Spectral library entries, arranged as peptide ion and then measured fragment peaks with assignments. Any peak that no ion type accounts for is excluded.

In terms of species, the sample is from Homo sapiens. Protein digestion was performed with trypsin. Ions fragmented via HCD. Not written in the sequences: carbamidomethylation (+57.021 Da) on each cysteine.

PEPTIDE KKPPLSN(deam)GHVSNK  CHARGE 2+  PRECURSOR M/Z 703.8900
129.102(29) = y1-H2O | 240.170(3) = b2-NH3 | 257.197(4) = b2 | 348.188(12) = y3
447.257(3) = y4 | 510.255(5) = PPLSN(deam) internal | 527.269(23) = y10++ | 566.791(5) = y11-H2O++
567.284(11) = y5-NH3 | 575.796(100) = y11++ | 639.842(4) = y12++ | 641.337(4) = y6
843.397(9) = y8 | 956.477(4) = y9 | 1053.531(19) = y10 | 1132.573(5) = y11-H2O
1150.586(51) = y11
Posterior probability: 99%

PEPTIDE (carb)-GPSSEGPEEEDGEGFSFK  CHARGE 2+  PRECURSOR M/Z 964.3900
129.103(14) = y1-H2O | 130.087(14) = y1-NH3 | 147.113(39) = y1 | 157.097(10) = PS-CO internal
185.093(15) = PS internal | 198.088(12) = b2 | 257.125(13) = a3 | 285.121(44) = b3
294.184(16) = y2 | 354.142(35) = b4-H2O | 381.214(53) = y3 | 401.172(10) = PSSE internal
458.187(13) = PSSEG internal | 585.306(38) = y5 | 771.370(43) = y7 | 886.393(18) = y8
914.376(20) = y17++ | 1015.442(18) = y9 | 1144.498(42) = y10 | 1370.583(61) = y12
1427.608(100) = y13 | 1556.659(19) = y14 | 1557.665(21) = y14 M+1 | 1643.683(16) = y15
Posterior probability: 90%